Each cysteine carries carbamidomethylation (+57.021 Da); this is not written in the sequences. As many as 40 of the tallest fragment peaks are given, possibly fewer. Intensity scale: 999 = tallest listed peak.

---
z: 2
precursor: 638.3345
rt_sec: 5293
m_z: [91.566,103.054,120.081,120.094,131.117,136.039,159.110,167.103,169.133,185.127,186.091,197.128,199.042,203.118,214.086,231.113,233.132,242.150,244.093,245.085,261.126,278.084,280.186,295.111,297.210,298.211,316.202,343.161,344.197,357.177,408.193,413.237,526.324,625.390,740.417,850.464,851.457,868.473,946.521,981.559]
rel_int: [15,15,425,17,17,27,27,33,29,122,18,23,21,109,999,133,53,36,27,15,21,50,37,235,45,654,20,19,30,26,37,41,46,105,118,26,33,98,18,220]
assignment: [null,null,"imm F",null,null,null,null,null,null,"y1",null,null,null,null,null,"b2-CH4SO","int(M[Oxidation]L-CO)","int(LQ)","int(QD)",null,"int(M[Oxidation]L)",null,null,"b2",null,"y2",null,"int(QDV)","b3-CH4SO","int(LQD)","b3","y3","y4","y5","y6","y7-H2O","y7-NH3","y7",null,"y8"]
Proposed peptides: {"FM[Oxidation]LQDVIDLR[Label:13C(6)15N(4)]": 0.50, "FM[Oxidation]LQDVLDLR[Label:13C(6)15N(4)]": 0.50}

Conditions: This one is from Homo sapiens. Sample details: strain: HEK293; material: cells; extract: streptavidin pulldown; silac mix: light naive cells vs heavy SBP-tagged eIF4A1-expressing cells. Proteins were digested with trypsin. Spectra from Q Exactive.